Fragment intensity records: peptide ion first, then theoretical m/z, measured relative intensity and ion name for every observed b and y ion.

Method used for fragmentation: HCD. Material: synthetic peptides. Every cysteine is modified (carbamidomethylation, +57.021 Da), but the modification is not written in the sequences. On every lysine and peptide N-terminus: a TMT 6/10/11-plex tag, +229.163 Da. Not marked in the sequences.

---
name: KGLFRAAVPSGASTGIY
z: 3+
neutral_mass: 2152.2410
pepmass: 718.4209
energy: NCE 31
masses: [182.08, 295.17, 566.37, 601.89, 651.43, 743.47, 771.98, 807.50, 851.01, 901.54, 930.05, 986.59, 1301.85]
heights: [20, 8, 1, 6, 28, 6, 20, 38, 27, 20, 100, 7, 2]
annotation: ["y1+", "y2+", "b6++", "b7++", "b8++", "b10++", "b11++", "b12++", "b13++", "b14++", "b15++", "b16++", "b8+"]

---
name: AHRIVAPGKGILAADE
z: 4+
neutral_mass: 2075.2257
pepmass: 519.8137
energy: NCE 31
masses: [148.06, 263.09, 334.12, 405.16, 439.28, 463.63, 482.64, 518.25, 520.34, 558.03, 581.71, 605.39, 643.73]
heights: [27, 35, 6, 3, 4, 6, 28, 2, 91, 87, 100, 80, 75]
annotation: ["y1+", "y2+", "y3+", "y4+", "b6++", "b9+++", "b10+++", "y5+", "b11+++", "b12+++", "b13+++", "b14+++", "b15+++"]

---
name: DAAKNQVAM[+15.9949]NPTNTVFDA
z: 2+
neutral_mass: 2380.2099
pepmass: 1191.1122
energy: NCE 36
masses: [205.08, 345.20, 352.15, 416.23, 451.22, 487.27, 702.39, 759.41, 807.94, 844.53, 858.46, 864.41, 915.48, 958.57, 966.01, 1015.54, 1086.63, 1185.70, 1256.74, 1403.77, 1517.81]
heights: [4, 44, 10, 17, 3, 17, 44, 100, 8, 24, 18, 7, 28, 24, 11, 3, 49, 46, 38, 8, 10]
annotation: ["y2+", "b1+", "y3+", "b2+", "y4+", "b3+", "b9++", "b10++", "b11++", "b4+", "b12++", "y8+", "b13++", "b5+", "b14++", "b15++", "b6+", "b7+", "b8+", "b9+", "b10+"]

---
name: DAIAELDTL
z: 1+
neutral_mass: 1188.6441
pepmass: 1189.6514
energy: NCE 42
masses: [233.15, 345.20, 416.23, 529.32, 600.36, 729.40, 957.51]
heights: [1, 100, 93, 41, 22, 8, 2]
annotation: ["y2+", "b1+", "b2+", "b3+", "b4+", "b5+", "b7+"]